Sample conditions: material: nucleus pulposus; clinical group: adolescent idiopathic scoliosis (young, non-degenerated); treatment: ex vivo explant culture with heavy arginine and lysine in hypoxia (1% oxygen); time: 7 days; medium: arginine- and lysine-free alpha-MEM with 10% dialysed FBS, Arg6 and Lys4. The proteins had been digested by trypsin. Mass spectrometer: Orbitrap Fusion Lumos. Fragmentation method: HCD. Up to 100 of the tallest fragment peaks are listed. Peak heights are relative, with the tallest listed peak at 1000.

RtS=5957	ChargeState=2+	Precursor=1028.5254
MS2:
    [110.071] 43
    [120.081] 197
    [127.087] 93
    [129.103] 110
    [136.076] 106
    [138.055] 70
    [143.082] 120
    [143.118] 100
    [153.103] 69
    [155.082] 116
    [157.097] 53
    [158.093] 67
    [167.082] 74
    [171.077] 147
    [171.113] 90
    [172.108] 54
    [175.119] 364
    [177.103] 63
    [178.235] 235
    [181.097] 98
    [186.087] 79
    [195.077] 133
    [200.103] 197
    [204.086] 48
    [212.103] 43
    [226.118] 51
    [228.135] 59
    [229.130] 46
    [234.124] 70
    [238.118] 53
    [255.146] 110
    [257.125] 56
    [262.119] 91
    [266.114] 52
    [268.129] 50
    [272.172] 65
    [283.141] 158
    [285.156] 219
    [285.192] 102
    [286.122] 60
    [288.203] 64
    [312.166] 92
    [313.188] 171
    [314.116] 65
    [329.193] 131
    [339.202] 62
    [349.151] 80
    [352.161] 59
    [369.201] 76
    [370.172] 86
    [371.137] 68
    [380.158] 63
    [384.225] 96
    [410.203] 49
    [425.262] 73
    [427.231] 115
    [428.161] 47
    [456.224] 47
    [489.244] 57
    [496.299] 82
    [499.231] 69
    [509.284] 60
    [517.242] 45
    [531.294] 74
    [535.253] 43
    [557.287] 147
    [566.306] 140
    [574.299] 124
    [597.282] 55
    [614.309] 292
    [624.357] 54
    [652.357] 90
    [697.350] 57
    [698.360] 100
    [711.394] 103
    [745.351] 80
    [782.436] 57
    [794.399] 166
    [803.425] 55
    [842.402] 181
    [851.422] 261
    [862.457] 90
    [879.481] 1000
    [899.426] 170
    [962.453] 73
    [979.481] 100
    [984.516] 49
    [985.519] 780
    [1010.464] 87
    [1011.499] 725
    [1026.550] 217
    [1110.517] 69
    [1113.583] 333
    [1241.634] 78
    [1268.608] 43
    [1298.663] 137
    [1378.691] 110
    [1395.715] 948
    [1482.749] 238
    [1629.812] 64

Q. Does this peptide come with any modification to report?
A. Affirmative: carbamylation on the N-terminus.

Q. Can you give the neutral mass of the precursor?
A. Mass (neutral) 2055.036 Da, computed as (m/z − 1.00728) × 2.

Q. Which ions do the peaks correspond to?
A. y1 +R 175.119, y2 +L 288.203, y3 +H 425.262, y4 +A 496.299, y5 +Q 624.357, y6 +S 711.394, y8 +PA 879.481, y9 +F 1026.550, y10 +S 1113.583, y11 +Q 1241.634, y12 +G 1298.663, y13 +P 1395.715, y13^2+ 698.360, y14 +S 1482.749, y15 +F 1629.812, b1 +(carb)-V 143.082, b2 +G 200.103, b3 +L 313.188, b4 +N 427.231, b5 +F 574.299, y1-NH3 158.093, y8-NH3 862.457, y13-NH3 1378.691, b4-NH3 410.203, a2 172.108, a3 285.192, PG-CO internal 127.087, GL-CO internal 143.118, PG internal 155.082, GL internal 171.113, GQ internal 186.087, LN internal 228.135, NF-CO internal 234.124, NF internal 262.119, PGQ internal 283.141, GLN internal 285.156, NFS internal 349.151, SPGQ internal 370.172, PGQSF internal 517.242, H immonium 110.071, F immonium 120.081

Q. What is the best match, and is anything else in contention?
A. {"(carb)-VGLNFSPGQSFPASQAHLR": 0.90}

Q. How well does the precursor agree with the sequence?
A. Compared with the calculated m/z (1028.5216), the error amounts to +3.7 ppm.

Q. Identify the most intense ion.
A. The ion at m/z 879.481 is y8, corresponding to the last 8 residues (PASQAHLR), charge 1+.

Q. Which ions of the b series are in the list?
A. b1, b2, b3, b4 and b5.

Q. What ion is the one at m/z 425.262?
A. The peak at m/z 425.262 comes from y3, that is, the last 3 residues (HLR), charge 1+.